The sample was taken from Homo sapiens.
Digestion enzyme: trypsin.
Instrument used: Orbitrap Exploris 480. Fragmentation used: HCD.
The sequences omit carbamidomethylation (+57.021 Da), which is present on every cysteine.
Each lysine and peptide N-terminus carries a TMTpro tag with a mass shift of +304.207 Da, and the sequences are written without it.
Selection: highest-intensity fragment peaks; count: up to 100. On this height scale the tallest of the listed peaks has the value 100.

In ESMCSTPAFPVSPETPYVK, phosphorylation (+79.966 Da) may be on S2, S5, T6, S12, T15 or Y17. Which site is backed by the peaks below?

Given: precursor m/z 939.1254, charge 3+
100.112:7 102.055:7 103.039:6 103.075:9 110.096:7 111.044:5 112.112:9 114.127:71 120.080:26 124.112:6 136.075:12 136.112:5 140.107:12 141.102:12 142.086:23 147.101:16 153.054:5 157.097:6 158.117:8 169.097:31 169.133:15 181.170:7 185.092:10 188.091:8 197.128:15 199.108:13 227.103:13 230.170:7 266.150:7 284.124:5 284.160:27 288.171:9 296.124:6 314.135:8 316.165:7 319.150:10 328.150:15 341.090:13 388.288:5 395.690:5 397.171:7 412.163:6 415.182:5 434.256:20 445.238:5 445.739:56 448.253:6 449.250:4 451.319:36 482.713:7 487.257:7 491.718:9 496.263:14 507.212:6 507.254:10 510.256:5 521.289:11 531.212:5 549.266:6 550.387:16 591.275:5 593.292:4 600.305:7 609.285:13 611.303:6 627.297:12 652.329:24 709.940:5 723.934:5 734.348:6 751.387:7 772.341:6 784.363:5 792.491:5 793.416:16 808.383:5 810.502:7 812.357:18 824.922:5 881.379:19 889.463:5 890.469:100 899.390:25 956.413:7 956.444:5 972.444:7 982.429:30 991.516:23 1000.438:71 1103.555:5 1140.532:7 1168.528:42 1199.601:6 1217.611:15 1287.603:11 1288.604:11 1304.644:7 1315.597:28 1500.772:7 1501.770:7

So it is Y17: ESMCSTPAFPVSPETPY(+79.97)VK. Modification at Y17 explains y4 2+ at 445.739, y3 at 793.416 and y4 at 890.469; modification at T15 does not. ion(s): y4 2+ at 445.739, y4 at 890.469 and y5 at 991.516 | fits: Y17 | does not fit: S12. Checked against y4 2+ at 445.739, y4 at 890.469 and b6 at 1000.438: Y17 fits, no fit for T6.

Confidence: 0.99
Interpreted peaks: E immonium 102.06 | F immonium 120.08 | Y immonium 136.08 | internal PA-CO 141.10 | internal SP-CO 157.10 | internal PA 169.10 | internal PV-CO 169.13 | internal SP 185.09 | internal PV 197.13 | internal TP 199.11 | internal PE 227.10 | internal PVS-H2O 266.15 | internal PVS 284.16 | internal SPE-H2O 296.12 | internal SPE 314.14 | internal PAF 316.17 | internal PET 328.15 | internal PY(+79.97) 341.09 | internal SPET 415.18 | b1 434.26 | y4 2+ 445.74 | y1 451.32 | y5-H2O 2+ 487.26 | y5 2+ 496.26 | internal PVSPE 510.26 | b2 521.29 | y2 550.39 | y7-H2O 2+ 600.31 | internal PVSPET 611.30 | b3 652.33 | a4 784.36 | y3 793.42 | b4 812.36 | b5-H2O 881.38 | y4 890.47 | b5 899.39 | a6 972.44 | b6-H2O 982.43 | y5 991.52 | b6 1000.44 | a8 1140.53 | b8 1168.53 | y7-H2O 1199.60 | y7 1217.61 | a9 1287.60 | a9 isotope 1288.60 | y8 1304.64 | b9 1315.60 | y10 1500.77 | y10 isotope 1501.77